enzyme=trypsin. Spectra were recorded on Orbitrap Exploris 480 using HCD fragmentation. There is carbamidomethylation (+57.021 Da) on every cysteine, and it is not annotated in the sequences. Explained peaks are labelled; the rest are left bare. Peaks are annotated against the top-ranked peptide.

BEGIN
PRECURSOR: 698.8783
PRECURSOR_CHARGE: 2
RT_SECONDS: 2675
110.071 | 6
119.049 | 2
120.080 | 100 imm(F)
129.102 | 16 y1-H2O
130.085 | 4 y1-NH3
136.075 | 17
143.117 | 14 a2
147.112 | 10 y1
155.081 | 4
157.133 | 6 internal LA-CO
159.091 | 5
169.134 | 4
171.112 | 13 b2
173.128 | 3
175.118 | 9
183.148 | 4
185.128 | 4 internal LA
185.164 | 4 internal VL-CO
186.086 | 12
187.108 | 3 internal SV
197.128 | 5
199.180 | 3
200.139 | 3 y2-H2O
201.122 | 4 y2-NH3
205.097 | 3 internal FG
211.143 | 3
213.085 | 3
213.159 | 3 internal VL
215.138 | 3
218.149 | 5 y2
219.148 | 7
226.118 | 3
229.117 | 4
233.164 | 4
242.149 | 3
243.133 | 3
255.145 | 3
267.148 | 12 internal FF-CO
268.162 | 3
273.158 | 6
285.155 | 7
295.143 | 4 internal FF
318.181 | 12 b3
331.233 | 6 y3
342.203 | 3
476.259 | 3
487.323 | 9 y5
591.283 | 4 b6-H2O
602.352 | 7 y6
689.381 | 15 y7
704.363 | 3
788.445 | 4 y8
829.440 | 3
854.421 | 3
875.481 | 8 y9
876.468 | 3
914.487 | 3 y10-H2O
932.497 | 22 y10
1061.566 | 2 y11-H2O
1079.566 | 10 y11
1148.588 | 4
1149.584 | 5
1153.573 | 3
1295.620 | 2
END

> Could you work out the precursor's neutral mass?
Applying (m/z − 1.00728) × 2 yields 1395.742 Da.

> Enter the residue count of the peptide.
A total of 14 residues.

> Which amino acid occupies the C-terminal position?
K, that is, lysine.

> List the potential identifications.
  GLFFGSVSN[+0.9840]GVLAK - firm, 99%

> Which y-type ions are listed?
y1, y2, y3, y5, y6, y7, y8, y9, y10 and y11.

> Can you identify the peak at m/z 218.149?
m/z 218.149 is labelled y2, which refers to the last 2 residues (AK), charge 1+.

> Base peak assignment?
The ion observed at m/z 120.080 is imm(F). It represents the immonium ion of phenylalanine.